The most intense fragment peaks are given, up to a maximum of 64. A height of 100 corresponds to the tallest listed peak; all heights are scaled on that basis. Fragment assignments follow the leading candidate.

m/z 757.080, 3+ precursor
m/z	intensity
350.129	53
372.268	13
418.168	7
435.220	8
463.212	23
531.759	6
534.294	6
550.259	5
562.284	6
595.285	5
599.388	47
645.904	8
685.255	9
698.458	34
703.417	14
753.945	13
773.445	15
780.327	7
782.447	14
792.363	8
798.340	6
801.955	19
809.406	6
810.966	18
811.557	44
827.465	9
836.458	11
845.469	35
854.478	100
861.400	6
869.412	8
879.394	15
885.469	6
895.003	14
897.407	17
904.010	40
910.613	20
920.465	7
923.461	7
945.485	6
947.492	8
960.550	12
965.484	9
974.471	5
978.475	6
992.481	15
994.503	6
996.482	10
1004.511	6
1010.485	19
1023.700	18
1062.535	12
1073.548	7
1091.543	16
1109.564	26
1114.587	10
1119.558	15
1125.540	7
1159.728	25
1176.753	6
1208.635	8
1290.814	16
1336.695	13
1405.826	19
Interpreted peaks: 372.268 [y3 +KPK] | 599.388 [y5 +NL] | 698.458 [y6 +V] | 811.557 [y7 +L] | 910.613 [y8 +V] | 1023.700 [y9 +L] | 1176.753 [y10 +H[Oxidation]] | 1290.814 [y11 +N] | 645.904 [y11++] | 1405.826 [y12 +D] | 703.417 [y12++] | 753.945 [y13++ +T] | 782.447 [y14++ +G] | 810.966 [y15++ +G] | 854.478 [y16++ +S] | 904.010 [y17++ +V] | 960.550 [y18++ +L] | 350.129 [b3 +GYE] | 463.212 [b4 +L] | 562.284 [b5 +V] | 1159.728 [y10-NH3] | 773.445 [y14-H2O++] | 801.955 [y15-H2O++] | 845.469 [y16-H2O++] | 895.003 [y17-H2O++] | 534.294 [a5]
Possible sequences:
1. GYELVSGGTDNH[Oxidation]LVLVNLKPK (probable, 90%)
Observed mass: 2268.218 Da | Stretches of unproven order: G1-E3, N17-L18, K19-K21

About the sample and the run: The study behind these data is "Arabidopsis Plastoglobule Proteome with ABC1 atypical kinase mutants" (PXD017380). The sample under study is from Arabidopsis thaliana. The sample: strain: Col-0; time: 2.5 weeks growth; medium: soil, 16 hour photoperiod. Protein cleavage by trypsin. MS/MS acquired on Q Exactive.